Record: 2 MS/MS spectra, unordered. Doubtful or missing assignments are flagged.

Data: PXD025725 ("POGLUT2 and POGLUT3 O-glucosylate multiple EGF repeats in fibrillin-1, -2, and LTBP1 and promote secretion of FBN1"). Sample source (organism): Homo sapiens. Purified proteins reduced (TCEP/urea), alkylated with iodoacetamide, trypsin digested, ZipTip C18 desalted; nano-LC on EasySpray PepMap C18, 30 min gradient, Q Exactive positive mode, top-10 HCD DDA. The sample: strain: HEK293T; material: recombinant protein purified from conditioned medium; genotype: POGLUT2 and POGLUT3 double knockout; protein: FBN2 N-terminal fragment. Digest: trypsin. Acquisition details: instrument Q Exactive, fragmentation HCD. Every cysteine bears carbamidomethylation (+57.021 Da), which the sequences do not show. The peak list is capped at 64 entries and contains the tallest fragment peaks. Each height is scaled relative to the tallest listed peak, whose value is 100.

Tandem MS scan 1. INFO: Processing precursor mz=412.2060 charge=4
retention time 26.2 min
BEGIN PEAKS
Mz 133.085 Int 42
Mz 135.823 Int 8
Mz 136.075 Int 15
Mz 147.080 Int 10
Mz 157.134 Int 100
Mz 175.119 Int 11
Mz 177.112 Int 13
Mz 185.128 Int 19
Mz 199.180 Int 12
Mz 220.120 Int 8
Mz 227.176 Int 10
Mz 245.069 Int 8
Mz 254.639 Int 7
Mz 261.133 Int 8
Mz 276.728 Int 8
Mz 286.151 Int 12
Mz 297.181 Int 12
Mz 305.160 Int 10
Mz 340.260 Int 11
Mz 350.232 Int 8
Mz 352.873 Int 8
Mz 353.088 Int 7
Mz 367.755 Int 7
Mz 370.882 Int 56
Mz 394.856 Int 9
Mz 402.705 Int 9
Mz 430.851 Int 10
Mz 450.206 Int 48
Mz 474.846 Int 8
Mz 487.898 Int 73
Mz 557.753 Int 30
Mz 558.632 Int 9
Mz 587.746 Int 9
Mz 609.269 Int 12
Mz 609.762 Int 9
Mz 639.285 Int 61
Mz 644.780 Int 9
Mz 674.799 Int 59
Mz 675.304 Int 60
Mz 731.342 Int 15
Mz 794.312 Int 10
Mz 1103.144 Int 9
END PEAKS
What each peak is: immonium Y at 136.075, a2 at 157.134, y1 at 175.119, b2 at 185.128, y10^2 at 557.753, y11^2 at 639.285, y12^2 at 674.799, y12^2 iso1 at 675.304, y13^2 at 731.342
Hits:
  ALLAYAFALAGNQER + a calcium ion in place of two protons (+37.947 Da) (site open)	speculative

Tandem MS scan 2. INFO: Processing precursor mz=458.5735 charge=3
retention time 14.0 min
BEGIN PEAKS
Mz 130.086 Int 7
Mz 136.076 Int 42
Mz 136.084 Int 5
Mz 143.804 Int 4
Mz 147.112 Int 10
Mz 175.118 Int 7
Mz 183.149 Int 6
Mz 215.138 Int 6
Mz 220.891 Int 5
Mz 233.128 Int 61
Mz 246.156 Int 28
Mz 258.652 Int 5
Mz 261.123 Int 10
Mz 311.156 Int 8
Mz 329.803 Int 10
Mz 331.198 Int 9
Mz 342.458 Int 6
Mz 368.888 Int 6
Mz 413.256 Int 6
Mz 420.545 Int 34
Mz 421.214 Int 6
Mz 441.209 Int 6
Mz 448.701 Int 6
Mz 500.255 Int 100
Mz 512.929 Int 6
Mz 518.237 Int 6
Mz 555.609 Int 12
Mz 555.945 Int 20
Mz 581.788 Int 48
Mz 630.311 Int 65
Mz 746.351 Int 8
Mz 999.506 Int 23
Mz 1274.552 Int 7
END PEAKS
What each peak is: y1-NH3 at 130.086, immonium Y at 136.076, y1 at 147.112, a2 at 183.149, int(PY-CO) at 233.128, int(PY) at 261.123, y3 at 331.198, y11^3 at 420.545, y9^2 at 500.255, y10^2 at 581.788, y11^2 at 630.311, y7 at 746.351, y9 at 999.506
Hits:
  IPYPRPGTCPSK isolated at M+1	firm
PTMs: only the fixed ones | Calculated mass: 1371.6969 Da | Protein's organism: Homo sapiens